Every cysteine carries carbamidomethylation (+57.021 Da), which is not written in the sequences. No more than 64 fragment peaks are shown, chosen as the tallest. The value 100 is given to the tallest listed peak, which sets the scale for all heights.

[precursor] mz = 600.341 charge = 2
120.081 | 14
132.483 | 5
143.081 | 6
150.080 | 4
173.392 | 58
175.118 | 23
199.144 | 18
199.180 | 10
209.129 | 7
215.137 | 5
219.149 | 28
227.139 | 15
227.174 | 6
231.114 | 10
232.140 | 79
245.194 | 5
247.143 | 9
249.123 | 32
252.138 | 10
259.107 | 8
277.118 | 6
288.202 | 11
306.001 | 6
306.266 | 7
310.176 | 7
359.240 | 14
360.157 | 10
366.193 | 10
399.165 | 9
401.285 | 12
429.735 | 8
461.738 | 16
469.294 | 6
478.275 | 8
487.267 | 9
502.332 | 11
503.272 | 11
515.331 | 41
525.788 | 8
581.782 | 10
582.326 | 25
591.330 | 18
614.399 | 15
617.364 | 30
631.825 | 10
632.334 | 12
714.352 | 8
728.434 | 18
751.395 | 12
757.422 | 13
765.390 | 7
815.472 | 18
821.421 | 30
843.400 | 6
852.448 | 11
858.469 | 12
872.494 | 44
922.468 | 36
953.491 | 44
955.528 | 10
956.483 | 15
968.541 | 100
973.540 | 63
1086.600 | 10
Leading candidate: LLLEIDRDGR (0.99)
Modified residues: none
Formula: C51H90N16O17
Bonds covered: 6 of 9
Measured neutral mass: 1198.667 Da
Order taken from the database: L3-E4, I5-D6, R7-D8
Matched peaks: 175.118 is y1, 199.180 is a2, 227.174 is b2, 232.140 is y2, 366.193 is y6²⁺, 469.294 is b4, 503.272 is y4, 591.330 is prec-H2O²⁺, 714.352 is y6-NH3, 843.400 is y7-NH3, 956.483 is y8-NH3, 968.541 is b8, 1086.600 is y9

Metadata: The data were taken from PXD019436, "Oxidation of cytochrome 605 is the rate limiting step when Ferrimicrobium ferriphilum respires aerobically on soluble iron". Sample: Ferrimicrobium acidiphilum DSM 19497. Cleavage enzyme: trypsin. The mass spectrometer used was Orbitrap Fusion, with HCD as the fragmentation method.